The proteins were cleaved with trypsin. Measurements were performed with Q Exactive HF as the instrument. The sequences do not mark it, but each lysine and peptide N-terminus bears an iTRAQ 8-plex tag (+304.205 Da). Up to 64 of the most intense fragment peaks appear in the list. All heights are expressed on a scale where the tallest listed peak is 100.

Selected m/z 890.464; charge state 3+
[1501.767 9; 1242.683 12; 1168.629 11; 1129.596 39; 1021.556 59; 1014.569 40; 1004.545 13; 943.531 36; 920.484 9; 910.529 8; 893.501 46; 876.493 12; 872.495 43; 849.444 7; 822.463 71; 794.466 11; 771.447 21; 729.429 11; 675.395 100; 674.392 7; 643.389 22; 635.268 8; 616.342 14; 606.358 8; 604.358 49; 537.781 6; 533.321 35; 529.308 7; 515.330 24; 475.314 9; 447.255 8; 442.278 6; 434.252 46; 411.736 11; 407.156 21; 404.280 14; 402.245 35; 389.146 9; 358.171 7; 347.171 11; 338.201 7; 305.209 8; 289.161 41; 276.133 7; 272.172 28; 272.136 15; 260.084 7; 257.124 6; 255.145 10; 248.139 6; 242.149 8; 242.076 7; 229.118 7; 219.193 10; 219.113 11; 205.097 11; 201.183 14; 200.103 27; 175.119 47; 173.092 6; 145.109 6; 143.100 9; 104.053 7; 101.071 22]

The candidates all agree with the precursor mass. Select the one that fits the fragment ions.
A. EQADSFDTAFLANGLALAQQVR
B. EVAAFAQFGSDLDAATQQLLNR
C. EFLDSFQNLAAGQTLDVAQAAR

The answer is B, EVAAFAQFGSDLDAATQQLLNR. Matching the b and y ions to the spectrum gives 3 for A, 20 for B and 3 for C.

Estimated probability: 99%
Peak assignments: 101.071 immonium Q, 173.092 AT internal, 175.119 y1, 200.103 AQ internal, 205.097 FG internal, 219.113 AF internal, 229.118 DL internal, 242.149 QL internal, 248.139 QF-CO internal, 257.124 QQ internal, 272.136 y2-NH3, 276.133 QF internal, 289.161 y2, 347.171 FAQ internal, 358.171 TQQ internal, 402.245 y3, 407.156 FGSD internal, 434.252 b1, 515.330 y4, 533.321 b2, 604.358 b3, 643.389 y5, 675.395 b4, 771.447 y6, 794.466 a5, 822.463 b5, 872.495 y7, 893.501 b6, 943.531 y8, 1004.545 b7-NH3, 1014.569 y9, 1021.556 b7, 1129.596 y10, 1168.629 b8, 1242.683 y11, 1501.767 y14